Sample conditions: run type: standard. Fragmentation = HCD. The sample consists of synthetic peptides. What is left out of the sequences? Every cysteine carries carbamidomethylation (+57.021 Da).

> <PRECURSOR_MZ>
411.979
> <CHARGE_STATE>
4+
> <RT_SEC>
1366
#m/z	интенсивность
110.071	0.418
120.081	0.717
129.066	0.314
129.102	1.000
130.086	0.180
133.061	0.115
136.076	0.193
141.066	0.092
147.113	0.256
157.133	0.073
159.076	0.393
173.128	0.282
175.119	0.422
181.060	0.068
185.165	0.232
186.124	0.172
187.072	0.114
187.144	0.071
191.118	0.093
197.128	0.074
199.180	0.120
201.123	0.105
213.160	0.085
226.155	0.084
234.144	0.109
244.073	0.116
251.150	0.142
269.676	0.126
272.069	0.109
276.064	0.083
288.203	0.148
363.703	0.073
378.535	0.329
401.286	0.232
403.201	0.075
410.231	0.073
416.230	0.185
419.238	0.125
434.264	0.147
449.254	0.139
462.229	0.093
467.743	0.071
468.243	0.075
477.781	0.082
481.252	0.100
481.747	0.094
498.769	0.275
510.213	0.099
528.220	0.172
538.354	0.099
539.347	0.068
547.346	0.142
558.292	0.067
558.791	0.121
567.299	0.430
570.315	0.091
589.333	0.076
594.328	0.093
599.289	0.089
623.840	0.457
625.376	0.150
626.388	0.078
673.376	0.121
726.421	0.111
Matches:
- DALVLHQRIHTGER (very high, 99%)
PTMs: none
Elemental formula: C70H117N25O21
Calculated monoisotopic mass: 1643.8856 Da
Intensity explained: 33%
Neutral mass: 1643.887 Da
Labelled peaks: 110.071 -> H immonium, 159.076 -> a2+, 175.119 -> y1+, 187.072 -> b2+, 378.535 -> y9+++, 416.230 -> y10+++, 449.254 -> y11+++, 462.229 -> y4+, 498.769 -> y8++, 558.292 -> y9-H2O++, 558.791 -> y9-NH3++, 567.299 -> y9++, 599.289 -> y5+, 623.840 -> y10++, 673.376 -> y11++